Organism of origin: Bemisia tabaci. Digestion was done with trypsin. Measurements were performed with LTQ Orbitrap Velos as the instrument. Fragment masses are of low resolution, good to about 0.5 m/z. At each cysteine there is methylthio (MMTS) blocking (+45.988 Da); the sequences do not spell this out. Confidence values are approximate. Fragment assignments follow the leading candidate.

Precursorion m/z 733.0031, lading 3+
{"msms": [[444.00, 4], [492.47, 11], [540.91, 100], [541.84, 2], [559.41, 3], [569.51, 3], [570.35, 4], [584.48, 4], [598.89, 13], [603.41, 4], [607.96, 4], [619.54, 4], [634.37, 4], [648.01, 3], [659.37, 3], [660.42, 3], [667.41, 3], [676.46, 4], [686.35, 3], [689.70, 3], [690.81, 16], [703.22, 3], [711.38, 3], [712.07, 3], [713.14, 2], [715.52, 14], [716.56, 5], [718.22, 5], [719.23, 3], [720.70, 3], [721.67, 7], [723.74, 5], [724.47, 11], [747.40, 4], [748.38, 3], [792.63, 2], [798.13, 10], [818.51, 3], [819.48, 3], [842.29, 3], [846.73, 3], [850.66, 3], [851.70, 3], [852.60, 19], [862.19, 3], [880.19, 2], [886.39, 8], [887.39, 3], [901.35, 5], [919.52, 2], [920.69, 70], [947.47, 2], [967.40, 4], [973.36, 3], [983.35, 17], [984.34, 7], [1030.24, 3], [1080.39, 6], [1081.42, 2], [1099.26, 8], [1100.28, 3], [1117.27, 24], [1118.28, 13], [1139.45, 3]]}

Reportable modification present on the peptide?
No reportable modification.

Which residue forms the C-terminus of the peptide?
Arginine, written R.

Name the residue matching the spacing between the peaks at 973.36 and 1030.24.
A gap of 56.88 fits glycine (G), residue mass 57.02.

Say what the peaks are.
886.39: y7, 983.35: y8 +P, 492.47: y8(2+), 1080.39: y9 +P, 540.91: y9(2+), 842.29: b7, 973.36: b8 +M, 1030.24: b9 +G, 1117.27: b10 +S, 798.13: b15(2+), 598.89: b11-18(2+), 887.39: y7 isotope, 984.34: y8 isotope, 1081.42: y9 isotope, 1118.28: b10 isotope

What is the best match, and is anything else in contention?
VELHCDVMGSPPPSVQWNR 0.99

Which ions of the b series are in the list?
b7, b8, b9, b10 and b15.

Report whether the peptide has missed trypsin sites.
No, none.

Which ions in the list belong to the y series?
y7, y8 and y9.

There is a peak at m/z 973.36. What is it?
The m/z 973.36 peak is b8, meaning the first 8 residues (VELHCDVM), charge 1+.